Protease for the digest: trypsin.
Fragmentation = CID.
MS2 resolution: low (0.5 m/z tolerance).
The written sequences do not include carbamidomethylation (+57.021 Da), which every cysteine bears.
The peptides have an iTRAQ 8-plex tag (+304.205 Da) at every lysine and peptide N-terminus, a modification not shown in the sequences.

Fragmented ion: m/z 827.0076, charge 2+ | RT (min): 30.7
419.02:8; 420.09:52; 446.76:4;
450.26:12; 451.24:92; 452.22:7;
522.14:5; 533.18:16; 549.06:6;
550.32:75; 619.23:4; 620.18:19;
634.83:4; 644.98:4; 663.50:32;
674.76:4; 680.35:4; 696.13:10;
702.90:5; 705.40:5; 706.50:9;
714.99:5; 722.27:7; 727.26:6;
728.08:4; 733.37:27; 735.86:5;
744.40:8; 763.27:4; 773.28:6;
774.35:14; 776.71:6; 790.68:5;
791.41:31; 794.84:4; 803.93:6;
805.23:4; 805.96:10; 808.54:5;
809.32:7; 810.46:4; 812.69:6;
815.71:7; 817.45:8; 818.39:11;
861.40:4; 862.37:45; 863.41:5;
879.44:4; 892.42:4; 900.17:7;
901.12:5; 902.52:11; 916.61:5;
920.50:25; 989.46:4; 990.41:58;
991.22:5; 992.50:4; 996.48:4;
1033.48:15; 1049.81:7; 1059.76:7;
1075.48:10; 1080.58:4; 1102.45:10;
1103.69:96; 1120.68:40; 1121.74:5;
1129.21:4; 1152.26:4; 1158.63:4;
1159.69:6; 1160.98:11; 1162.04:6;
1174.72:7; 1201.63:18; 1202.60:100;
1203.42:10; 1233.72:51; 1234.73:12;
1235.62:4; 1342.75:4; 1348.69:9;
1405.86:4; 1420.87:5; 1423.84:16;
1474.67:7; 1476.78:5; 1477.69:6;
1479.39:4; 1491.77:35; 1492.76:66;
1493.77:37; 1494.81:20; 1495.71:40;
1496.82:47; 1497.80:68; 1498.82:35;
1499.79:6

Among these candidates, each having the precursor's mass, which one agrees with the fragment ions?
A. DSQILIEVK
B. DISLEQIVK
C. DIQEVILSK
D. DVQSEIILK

Answer B: DISLEQIVK. Matched b and y fragment ions: 7 for A, 16 for B, 9 for C and 6 for D.

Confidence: confident
Ion assignments: 1202.60 (b8), 1103.69 (b7), 451.24 (y1), 550.32 (y2), 990.41 (b6), 420.09 (b1), 1233.72 (y8), 862.37 (b5), 1120.68 (y7), 663.50 (y3), 791.41 (y4), 733.37 (b4), 920.50 (y5), 620.18 (b3), 533.18 (b2), 1033.48 (y6), 774.35 (y4-NH3), 1234.73 (y8 M+1), 902.52 (y5-H2O), 1203.42 (b8 M+1), 1075.48 (a7), 452.22 (y1 M+1), 705.40 (a4), 991.22 (b6 M+1), 1121.74 (y7 M+1), 863.41 (b5 M+1)